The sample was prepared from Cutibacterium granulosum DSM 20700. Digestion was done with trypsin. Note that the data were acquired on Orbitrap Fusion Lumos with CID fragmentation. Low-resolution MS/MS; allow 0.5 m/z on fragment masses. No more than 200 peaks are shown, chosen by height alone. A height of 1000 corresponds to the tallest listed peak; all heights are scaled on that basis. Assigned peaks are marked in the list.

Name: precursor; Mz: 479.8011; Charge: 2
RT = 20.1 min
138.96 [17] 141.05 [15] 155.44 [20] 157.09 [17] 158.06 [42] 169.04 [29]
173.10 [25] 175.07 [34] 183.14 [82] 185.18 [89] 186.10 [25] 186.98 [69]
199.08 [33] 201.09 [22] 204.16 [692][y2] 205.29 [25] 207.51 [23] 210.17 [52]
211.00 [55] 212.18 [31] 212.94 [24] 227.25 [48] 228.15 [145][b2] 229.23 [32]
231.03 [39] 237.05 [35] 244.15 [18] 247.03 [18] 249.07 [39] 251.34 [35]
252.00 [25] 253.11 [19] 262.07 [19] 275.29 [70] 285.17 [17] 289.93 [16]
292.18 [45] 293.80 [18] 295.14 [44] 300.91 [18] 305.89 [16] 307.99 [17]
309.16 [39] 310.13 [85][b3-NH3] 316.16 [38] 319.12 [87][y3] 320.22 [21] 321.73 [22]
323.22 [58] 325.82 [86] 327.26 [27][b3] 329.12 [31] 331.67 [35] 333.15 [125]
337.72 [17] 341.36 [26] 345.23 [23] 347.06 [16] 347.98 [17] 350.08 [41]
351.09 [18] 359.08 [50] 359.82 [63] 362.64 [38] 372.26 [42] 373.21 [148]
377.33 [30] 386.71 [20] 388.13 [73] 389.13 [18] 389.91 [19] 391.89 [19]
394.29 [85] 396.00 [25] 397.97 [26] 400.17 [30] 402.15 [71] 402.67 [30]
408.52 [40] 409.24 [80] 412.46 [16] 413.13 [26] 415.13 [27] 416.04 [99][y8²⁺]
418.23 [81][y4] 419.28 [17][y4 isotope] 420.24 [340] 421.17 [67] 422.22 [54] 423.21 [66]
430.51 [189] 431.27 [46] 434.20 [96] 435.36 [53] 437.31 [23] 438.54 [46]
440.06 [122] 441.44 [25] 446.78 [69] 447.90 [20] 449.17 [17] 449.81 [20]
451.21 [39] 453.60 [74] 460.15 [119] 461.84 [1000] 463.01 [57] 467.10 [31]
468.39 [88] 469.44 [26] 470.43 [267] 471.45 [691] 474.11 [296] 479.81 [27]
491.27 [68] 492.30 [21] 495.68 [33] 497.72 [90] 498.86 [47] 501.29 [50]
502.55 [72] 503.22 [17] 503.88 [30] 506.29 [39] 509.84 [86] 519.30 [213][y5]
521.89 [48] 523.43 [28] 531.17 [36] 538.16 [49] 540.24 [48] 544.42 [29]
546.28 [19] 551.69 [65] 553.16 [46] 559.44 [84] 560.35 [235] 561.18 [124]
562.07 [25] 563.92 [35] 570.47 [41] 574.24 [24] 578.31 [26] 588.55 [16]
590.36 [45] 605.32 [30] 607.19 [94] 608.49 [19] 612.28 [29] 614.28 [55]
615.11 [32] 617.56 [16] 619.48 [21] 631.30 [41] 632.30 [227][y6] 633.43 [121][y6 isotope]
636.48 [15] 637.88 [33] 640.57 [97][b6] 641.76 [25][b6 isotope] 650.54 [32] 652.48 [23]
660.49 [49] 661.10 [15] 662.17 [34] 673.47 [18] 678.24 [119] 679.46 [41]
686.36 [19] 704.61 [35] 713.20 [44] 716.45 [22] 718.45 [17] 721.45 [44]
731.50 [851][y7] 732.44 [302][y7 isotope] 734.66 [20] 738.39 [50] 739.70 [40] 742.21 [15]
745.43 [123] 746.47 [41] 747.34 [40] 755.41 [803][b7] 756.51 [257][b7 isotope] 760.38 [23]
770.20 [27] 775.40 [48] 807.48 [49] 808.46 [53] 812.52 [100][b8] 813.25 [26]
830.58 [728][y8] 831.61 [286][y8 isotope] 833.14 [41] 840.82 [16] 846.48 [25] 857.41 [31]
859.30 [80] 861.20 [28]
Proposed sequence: KVVLTVDGK
Confidence: 99%
Mods: none; Theoretical neutral mass: 957.5859 Da; Mass error: +1.8 ppm; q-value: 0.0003; Protein's organism: Cutibacterium granulosum; Neutral mass: 957.588 Da; Residues whose order the peaks leave open: none